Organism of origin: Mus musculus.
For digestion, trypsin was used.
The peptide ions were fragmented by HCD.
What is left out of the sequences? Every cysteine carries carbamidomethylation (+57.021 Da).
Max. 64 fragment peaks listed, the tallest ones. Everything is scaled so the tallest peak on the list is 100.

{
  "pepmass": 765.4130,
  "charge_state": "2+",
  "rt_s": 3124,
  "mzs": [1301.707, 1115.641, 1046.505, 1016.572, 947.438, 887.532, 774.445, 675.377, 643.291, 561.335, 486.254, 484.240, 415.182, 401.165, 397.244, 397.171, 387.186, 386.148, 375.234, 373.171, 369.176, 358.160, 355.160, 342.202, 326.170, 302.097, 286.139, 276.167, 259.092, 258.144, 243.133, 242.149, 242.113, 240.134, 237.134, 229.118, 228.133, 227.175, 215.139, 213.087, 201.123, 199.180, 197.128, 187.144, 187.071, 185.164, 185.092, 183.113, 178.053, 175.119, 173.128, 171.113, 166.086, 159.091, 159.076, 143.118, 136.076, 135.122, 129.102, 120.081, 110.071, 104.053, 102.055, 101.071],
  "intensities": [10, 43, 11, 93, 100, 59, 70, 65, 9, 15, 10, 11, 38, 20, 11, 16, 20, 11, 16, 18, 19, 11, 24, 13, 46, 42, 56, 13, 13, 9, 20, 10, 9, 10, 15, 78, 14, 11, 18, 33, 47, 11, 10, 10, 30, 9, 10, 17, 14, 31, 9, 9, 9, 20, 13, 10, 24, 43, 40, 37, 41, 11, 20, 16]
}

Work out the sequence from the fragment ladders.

At charge 2+, a precursor m/z of 765.4130 gives a neutral mass of 1528.811 Da.

y series | from C-terminus | start H2O + H+ (19.018):
y1 175.119: +156.101 = R
y2 276.167: +101.048 = T
y3 375.234: +99.067 = V
y5 561.335: +186.101 = tentatively S + V, order unknown
y6 675.377: +114.042 = N
y7 774.445: +99.068 = V
y8 887.532: +113.087 = L/I
y9 1016.572: +129.040 = E
y10 1115.641: +99.069 = V
y? 1301.707: +186.066 = tentatively W, or A + D, or E + G, order unknown
Delta (MH+ - last y): 228.11 = tentatively D + L/I, or E + V, or M + P, order unknown

With a proton (1.007) as the starting point, the b ladder from the N-terminus reads:
b2 229.118: +228.111 = tentatively D + L/I, or E + V, or M + P, order unknown
b3 286.139: +57.021 = G
b4 415.182: +129.043 = E
b6 643.291: +228.109 = tentatively D + L/I, or E + V, or M + P, order unknown

Result: [gap 228.111]GEVELVN[gap 186.101]VTR, incomplete where a mass is shown. Mass does not tell L from I, so L stands for either.

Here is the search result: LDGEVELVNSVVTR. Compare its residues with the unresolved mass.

228.111: LD, 228.111 by calculation
186.101: SV, 186.100 by calculation
Its calculated mass is 1528.810 Da, and the precursor gives 1528.811.

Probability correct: 99%
Identified fragments:
y9: 1016.572
b2: 229.118
y7: 774.445
y6: 675.377
y8: 887.532
b3: 286.139
a2: 201.123
y10: 1115.641
int DGE: 302.097
b4: 415.182
y1: 175.119
int GE: 187.071
int DGEV: 401.165
a4: 387.186
int EL: 243.133
Imm-E: 102.055
int EL-CO: 215.139
b4-H2O: 397.171
y3: 375.234
y5: 561.335
int GE-CO: 159.076
int VEL: 342.202
y2: 276.167
int EVE: 358.160
y12: 1301.707
b6: 643.291
a3: 258.144